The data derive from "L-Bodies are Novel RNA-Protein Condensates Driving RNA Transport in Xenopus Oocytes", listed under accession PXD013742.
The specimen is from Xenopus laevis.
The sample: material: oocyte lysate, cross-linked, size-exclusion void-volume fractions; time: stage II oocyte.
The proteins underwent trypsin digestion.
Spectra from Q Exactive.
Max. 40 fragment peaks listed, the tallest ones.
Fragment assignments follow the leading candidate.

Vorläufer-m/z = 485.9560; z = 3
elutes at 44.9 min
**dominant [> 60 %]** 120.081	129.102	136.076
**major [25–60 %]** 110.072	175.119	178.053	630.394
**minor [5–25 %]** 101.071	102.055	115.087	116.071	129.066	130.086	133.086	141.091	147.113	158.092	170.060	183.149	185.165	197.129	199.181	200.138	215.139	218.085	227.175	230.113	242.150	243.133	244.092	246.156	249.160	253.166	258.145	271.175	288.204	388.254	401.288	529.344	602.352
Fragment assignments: 175.119 y(1), 630.394 y(5), 529.344 y(4), 288.204 y(2), 101.071 Imm-Q, 401.288 y(3), 102.055 Imm-E, 158.092 y(1)-NH3, 271.175 y(2)-NH3
Putative IDs:
- KVLEDQLTQILR (90%)
Modified residues: none
Bond coverage: 5 of 11